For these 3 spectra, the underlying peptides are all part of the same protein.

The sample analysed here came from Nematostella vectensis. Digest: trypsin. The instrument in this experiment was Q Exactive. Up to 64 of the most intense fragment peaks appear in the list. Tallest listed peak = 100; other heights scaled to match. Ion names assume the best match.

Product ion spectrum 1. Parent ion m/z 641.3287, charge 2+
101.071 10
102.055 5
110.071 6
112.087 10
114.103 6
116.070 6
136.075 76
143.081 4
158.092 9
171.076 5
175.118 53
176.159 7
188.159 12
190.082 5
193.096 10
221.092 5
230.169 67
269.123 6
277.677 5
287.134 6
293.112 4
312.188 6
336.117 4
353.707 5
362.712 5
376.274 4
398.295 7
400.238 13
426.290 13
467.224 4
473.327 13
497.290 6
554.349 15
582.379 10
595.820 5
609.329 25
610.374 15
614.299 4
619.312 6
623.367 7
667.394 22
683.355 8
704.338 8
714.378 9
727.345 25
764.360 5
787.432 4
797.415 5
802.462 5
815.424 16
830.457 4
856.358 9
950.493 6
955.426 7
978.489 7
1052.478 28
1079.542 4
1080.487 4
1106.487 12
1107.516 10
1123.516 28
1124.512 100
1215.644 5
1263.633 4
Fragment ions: 101.071 -> imm Q, 102.055 -> imm E, 112.087 -> imm R-NH3, 136.075 -> imm Y, 158.092 -> y(1)-NH3, 175.118 -> y(1), 230.169 -> intact tag, 287.134 -> y(2)-NH3, 398.295 -> a(2), 426.290 -> b(2), 467.224 -> y(3), 554.349 -> b(3), 714.378 -> b(4), 787.432 -> a(5), 797.415 -> b(5)-H2O, 815.424 -> b(5), 856.358 -> y(6), 950.493 -> a(6), 955.426 -> y(7), 978.489 -> b(6)
Assignment: (tmt)-PVQC(cam)TYER, probability 99%

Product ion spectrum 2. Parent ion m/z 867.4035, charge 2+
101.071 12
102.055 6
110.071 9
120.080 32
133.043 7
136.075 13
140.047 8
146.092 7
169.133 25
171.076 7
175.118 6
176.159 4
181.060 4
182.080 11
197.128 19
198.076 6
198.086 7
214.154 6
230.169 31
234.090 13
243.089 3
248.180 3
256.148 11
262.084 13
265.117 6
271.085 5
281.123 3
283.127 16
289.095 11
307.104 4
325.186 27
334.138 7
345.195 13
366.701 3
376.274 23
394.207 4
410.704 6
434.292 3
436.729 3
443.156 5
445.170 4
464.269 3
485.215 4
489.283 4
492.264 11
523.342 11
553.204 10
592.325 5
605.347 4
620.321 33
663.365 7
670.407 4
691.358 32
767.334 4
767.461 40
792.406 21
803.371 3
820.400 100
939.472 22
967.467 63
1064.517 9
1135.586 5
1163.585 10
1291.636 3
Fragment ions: 101.071 -> imm Q, 102.055 -> imm E, 120.080 -> imm F, 133.043 -> imm C(cam), 136.075 -> imm Y, 169.133 -> int PV-CO, 182.080 -> y(1), 197.128 -> int PV, 230.169 -> intact tag, 234.090 -> int C(cam)T-CO, 262.084 -> int C(cam)T, 265.117 -> y(2)-H2O, 283.127 -> y(2), 289.095 -> int QC(cam), 325.186 -> int PVQ, 345.195 -> b(1), 443.156 -> y(3), 464.269 -> a(2), 485.215 -> int PVQC(cam), 492.264 -> b(2), 553.204 -> y(4)-H2O, 592.325 -> a(3), 620.321 -> b(3), 663.365 -> a(4), 691.358 -> b(4), 767.334 -> y(6), 792.406 -> a(5), 803.371 -> b(5)-NH3, 820.400 -> b(5), 939.472 -> a(6), 967.467 -> b(6), 1064.517 -> b(7), 1135.586 -> a(8), 1163.585 -> b(8), 1291.636 -> b(9)
Assignment: (tmt)-DFQAEFPVQC(cam)TY, probability 99%

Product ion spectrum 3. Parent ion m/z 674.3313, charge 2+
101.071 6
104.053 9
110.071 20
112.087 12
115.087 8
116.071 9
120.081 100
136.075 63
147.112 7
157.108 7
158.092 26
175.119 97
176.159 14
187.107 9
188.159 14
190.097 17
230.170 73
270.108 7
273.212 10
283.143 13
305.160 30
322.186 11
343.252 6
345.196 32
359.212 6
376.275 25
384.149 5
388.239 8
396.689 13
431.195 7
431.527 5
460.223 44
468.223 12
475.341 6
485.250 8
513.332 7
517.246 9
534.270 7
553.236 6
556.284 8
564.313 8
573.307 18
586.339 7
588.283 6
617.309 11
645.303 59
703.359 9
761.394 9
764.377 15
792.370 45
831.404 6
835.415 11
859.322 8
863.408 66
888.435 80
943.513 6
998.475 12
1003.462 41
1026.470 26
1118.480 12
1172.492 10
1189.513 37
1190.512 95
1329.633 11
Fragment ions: 101.071 -> imm Q, 112.087 -> imm R-NH3, 120.081 -> imm F, 136.075 -> imm Y, 157.108 -> y(1)-H2O, 158.092 -> y(1)-NH3, 175.119 -> y(1), 230.170 -> intact tag, 305.160 -> y(2)-NH3, 322.186 -> y(2), 345.196 -> b(1), 460.223 -> b(2), 468.223 -> y(3)-NH3, 485.250 -> y(3), 517.246 -> b(3), 556.284 -> y(4), 617.309 -> a(4), 645.303 -> b(4), 703.359 -> y(5), 764.377 -> a(5), 792.370 -> b(5), 835.415 -> a(6), 863.408 -> b(6), 888.435 -> y(7), 998.475 -> a(7), 1003.462 -> y(8), 1026.470 -> b(7)
Assignment: (tmt)-N(deam)DGQFAYFR, probability 99%

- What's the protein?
  ZP domain-containing protein (NEMVEDRAFT_v1g204835, A7S0C8).

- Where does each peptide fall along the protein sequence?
  NDGQFAYFR (105-113), DFQAEFPVQCTY (152-163), PVQCTYER (158-165).

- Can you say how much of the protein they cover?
  23 of 411 amino acid residues (6%).